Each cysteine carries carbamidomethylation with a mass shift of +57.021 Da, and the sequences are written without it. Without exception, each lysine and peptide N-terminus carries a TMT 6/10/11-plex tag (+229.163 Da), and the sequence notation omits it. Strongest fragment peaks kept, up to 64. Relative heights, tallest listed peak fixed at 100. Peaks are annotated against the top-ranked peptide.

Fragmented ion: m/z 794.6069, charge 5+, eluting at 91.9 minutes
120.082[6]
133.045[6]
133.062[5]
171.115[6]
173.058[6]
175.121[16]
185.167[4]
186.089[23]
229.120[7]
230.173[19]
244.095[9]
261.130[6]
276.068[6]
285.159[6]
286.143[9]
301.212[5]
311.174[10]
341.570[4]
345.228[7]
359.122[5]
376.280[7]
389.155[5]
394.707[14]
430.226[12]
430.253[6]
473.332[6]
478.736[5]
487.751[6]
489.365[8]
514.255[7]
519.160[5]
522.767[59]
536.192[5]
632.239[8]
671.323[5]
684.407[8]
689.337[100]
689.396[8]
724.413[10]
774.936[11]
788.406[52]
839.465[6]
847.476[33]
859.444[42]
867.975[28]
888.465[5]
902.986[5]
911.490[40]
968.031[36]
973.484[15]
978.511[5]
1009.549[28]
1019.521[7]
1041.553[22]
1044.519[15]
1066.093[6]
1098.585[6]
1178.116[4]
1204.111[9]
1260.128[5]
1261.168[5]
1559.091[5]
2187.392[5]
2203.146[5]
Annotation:
* 133.045 = C(cam) immonium
* 171.115 = int VA
* 173.058 = int DG
* 175.121 = y1
* 186.089 = int AN
* 229.120 = int LD
* 230.173 = intact tag
* 244.095 = int DGA
* 261.130 = int IM(+15.99)
* 276.068 = int DC
* 285.159 = int VAN
* 286.143 = int DVA
* 301.212 = b1
* 345.228 = y3
* 359.122 = int DGAD
* 389.155 = int DCI
* 430.253 = b2
* 536.192 = int DCIM(+15.99)
* 671.323 = b5-H2O
* 684.407 = y6
* 689.337 = b5
* 724.413 = y11²⁺
* 774.936 = y12²⁺
* 788.406 = b6
* 839.465 = y13²⁺
* 847.476 = y7
* 859.444 = b7
* 867.975 = y14²⁺
* 902.986 = y15-NH3²⁺
* 911.490 = y15²⁺
* 968.031 = y16²⁺
* 973.484 = b8
* 1009.549 = y17-CH4SO²⁺
* 1019.521 = y9
* 1041.553 = y17²⁺
* 1044.519 = b9
* 1178.116 = y19²⁺
Best candidate: AEGSDVANAVLDGADCIM(+15.99)LSGETAKGDYPLEAVR [secure, 99%]
Modified residues: oxidation on M18 | Chemical formula: C162[13C]8H276N42[15N]2O60S2 | Theoretical neutral mass: 3967.9549 Da | Bond coverage: 20 of 33 | Neutral mass: 3967.998 Da | Order not shown by the fragments: G3-D5, V10-D15, C16-I17, A24-K25, G26-D27, P29-E31, A32-V33

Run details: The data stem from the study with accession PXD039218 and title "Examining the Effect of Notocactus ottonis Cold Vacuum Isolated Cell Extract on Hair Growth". Sample details: organism: Mus musculus; material: skin; treatment: vehicle (propylene glycol, ethanol, water); time: 1 week; fraction: 4. Cleaved with trypsin. Instrument = Q Exactive; fragmentation = HCD.